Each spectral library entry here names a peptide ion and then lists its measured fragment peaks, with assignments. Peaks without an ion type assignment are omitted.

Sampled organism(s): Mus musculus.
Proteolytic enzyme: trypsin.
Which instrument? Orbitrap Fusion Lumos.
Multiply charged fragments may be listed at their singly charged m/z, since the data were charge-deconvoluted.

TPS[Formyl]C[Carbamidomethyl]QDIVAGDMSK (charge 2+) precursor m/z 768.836
129.102	2	y1-H2O
147.113	1	y1
171.113	2	a2
199.107	2	b2
234.144	2	y2
365.183	2	y3
537.233	6	y5
608.270	11	y6
616.199	1	int. PS[Formyl]C[Carbamidomethyl]QD
707.341	8	y7
717.246	2	b6
820.422	1	y8
935.448	9	y9
1172.478	1	b11
1223.527	4	y11
1338.563	12	y12
1435.618	24	y13
1536.661	100	parent
Reliability: probable

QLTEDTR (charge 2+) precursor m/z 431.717
175.119	36	y1
214.155	34	a2
276.166	100	y2
391.194	36	y3
520.235	21	y4
569.258	33	b5-H2O
621.284	84	y5
Reliability: confident